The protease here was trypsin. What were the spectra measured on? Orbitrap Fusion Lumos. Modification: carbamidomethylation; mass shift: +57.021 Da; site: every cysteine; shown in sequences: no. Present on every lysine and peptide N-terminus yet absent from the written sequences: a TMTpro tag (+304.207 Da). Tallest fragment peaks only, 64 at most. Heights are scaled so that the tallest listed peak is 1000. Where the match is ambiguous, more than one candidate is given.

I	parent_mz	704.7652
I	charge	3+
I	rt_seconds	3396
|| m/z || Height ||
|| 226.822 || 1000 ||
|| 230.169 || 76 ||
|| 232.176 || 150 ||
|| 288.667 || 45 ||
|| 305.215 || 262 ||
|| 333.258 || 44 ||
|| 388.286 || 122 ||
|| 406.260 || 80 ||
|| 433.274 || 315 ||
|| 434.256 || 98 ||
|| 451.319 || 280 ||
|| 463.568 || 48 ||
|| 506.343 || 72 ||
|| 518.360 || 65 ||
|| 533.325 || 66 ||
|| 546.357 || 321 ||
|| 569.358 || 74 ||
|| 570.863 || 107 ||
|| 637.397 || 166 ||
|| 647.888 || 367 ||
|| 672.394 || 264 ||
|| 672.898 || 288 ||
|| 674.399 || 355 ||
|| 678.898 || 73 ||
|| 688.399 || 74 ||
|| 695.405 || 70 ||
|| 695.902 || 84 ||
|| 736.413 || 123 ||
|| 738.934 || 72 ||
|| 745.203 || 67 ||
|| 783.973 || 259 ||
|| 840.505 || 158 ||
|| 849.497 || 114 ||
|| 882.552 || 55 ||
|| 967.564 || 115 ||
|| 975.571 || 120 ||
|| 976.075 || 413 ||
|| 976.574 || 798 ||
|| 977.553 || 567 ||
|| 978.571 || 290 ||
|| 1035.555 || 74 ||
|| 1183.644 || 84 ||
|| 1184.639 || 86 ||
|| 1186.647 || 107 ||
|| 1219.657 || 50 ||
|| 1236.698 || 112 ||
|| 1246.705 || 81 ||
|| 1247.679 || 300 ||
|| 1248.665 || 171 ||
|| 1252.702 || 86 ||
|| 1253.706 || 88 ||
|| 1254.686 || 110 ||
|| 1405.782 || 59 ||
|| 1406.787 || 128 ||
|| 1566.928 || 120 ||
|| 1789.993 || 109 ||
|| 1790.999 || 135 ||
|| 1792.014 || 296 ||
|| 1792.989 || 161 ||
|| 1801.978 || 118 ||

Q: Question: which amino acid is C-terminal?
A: Residue: lysine (K).

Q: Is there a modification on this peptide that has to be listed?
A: No modifications to list.

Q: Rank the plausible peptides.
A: QLPLTDEQKK - secure

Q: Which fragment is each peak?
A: 451.319 is y1+ +K; 506.343 is y3++ +QK; 570.863 is y4++ +E; 678.898 is y6++ +TD; 1566.928 is y8+ +PL; 783.973 is y8++; 840.505 is y9++ +L; 433.274 is b1+ +Q; 546.357 is b2+ +L; 518.360 is a2+; 305.215 is intact tag

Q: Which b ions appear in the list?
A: b1 and b2.

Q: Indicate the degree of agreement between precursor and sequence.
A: The theoretical value, m/z 704.7663, yields a relative error of -1.6 ppm.

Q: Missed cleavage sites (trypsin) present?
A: 1 altogether: after K9.

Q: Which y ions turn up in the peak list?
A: y1, y3, y4, y6, y8 and y9.